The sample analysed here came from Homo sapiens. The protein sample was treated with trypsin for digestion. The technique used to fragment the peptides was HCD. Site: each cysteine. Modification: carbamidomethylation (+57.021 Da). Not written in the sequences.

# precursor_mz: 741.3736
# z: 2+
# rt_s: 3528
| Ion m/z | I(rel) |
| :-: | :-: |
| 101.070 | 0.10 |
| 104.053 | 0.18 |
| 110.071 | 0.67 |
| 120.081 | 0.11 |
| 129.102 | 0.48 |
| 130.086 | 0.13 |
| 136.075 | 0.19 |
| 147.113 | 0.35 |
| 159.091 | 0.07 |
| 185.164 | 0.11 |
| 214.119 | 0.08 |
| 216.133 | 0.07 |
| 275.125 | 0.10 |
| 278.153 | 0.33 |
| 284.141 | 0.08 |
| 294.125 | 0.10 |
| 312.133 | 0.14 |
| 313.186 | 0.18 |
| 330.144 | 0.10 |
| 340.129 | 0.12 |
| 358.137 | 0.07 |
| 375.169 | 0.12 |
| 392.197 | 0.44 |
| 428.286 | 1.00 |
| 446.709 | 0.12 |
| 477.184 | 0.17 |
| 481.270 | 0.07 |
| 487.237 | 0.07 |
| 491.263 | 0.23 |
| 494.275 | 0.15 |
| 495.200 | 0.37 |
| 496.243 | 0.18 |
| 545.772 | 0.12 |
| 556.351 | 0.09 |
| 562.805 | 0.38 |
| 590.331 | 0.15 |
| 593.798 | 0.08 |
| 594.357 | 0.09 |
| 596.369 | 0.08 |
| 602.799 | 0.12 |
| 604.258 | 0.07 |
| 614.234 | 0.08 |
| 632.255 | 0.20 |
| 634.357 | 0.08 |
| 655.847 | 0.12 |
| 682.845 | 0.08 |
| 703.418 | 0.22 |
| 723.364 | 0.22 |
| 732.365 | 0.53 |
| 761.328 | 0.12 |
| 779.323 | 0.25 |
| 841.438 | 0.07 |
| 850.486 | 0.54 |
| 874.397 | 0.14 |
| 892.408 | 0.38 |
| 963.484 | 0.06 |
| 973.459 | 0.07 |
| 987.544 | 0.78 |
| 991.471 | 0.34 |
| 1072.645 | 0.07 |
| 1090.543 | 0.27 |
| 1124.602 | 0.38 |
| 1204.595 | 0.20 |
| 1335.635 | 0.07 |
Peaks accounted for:
- y1, 147.113
- y2, 278.153
- y3, 392.197
- y4, 491.263
- y5, 590.331
- y6, 703.418
- y7, 850.486
- y8, 987.544
- y8^2+, 494.275
- y9, 1124.602
- y9^2+, 562.805
- y10^2+, 655.847
- b2, 358.137
- b3, 495.200
- b4, 632.255
- b5, 779.323
- b6, 892.408
- b6^2+, 446.709
- b7, 991.471
- b7^2+, 496.243
- b8, 1090.543
- b8^2+, 545.772
- b9, 1204.595
- b9^2+, 602.799
- b10, 1335.635
- y1-H2O, 129.102
- y1-NH3, 130.086
- y3-NH3, 375.169
- b2-H2O, 340.129
- b3-H2O, 477.184
- b6-H2O, 874.397
- b7-H2O, 973.459
- b7-H2O^2+, 487.237
- b9-H2O^2+, 593.798
- a2, 330.144
- a4, 604.258
- a7, 963.484
- prec-H2O^2+, 732.365
- internal-VN, 214.119
- internal-HH, 275.125
- internal-VVN, 313.186
- M immonium, 104.053
- H immonium, 110.071
- F immonium, 120.081
- W immonium, 159.091
Rank 1: [Acetyl]-EWHHFLVVNMK 99%
Modified residues: acetylation on the N-terminus | Elemental formula: C70H100N18O16S | Theoretical neutral mass: 1480.7285 Da | Error: +2.8 ppm | Explained intensity: 78% | Bonds covered: 10 of 10 | From protein: Phosphatidylethanolamine-binding protein 1 (PEBP1, P30086) | Position in protein: 83-93 | Protein's organism: Homo sapiens | Measured neutral mass: 1480.733 Da